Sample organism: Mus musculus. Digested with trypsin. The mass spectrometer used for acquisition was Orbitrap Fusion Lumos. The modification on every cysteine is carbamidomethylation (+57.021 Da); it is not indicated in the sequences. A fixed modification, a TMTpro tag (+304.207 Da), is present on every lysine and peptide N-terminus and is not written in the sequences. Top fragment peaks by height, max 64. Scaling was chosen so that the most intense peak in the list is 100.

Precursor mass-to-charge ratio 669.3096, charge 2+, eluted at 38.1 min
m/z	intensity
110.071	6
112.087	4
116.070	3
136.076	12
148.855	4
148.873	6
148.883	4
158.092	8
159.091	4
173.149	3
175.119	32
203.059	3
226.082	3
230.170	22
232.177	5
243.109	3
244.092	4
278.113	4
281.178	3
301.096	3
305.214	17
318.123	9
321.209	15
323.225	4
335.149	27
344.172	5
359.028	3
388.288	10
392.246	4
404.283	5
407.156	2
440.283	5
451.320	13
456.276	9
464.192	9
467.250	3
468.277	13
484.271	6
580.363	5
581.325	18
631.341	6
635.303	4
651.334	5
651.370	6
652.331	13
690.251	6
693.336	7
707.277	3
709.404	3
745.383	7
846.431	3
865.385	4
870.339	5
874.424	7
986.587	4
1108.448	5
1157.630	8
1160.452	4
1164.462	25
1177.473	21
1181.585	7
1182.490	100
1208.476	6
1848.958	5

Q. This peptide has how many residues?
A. Residue count: 7.

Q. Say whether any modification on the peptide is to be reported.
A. Negative.

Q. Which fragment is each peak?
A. y1 +R = 175.119; y2 +C = 335.149; y3 +E = 464.192; y5 +NE = 707.277; y6 +Y = 870.339; b1 +Y = 468.277; b2 +Y = 631.341; b3 +N = 745.383; b4 +E = 874.424; y1-NH3 = 158.092; y2-NH3 = 318.123; y5-NH3 = 690.251; a1 = 440.283; a4 = 846.431; int YNE = 407.156; immonium R-NH3 = 112.087; immonium Y = 136.076; cleaved tag = 305.214

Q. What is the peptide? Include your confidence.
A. YYNEECR
P(correct): 99%

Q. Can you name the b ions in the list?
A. b1, b2, b3 and b4.

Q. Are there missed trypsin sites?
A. The peptide contains none.